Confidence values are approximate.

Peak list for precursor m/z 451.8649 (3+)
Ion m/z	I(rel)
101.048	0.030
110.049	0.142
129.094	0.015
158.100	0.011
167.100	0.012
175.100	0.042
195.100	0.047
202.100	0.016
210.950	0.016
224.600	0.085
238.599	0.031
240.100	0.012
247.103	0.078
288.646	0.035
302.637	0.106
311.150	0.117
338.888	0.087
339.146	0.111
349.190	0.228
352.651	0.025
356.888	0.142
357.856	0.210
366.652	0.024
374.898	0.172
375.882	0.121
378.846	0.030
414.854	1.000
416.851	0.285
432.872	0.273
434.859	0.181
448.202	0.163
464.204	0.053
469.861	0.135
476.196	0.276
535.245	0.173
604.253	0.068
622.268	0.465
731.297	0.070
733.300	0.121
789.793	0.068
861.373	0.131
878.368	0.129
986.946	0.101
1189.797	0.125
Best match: HGSGHQQSADSSR, 99%
Mods: none
Elemental formula: C51H80N22O22
Monoisotopic mass: 1352.5818 Da
Order not fixed by the main ion series: H1-G4, S11-R13
Peak identities: {"y(3)": 349.190, "y(4)": 464.204, "y(5)": 535.245, "y(6)": 622.268, "b(4)": 339.146, "b(5)": 476.196, "b(5)^2+": 238.599, "b(6)": 604.253, "b(6)^2+": 302.637, "b(7)^2+": 366.652, "y(7)-NH3": 733.300, "y(8)-NH3": 861.373, "a(5)": 448.202}

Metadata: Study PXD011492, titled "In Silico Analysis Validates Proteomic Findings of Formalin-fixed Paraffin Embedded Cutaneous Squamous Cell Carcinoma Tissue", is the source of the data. This one is from Homo sapiens. The sample: material: skin tissue, formalin-fixed paraffin-embedded, laser-capture microdissected; clinical group: normal skin. Protease for the digest: trypsin. Tandem mass spectra were obtained on LTQ Orbitrap.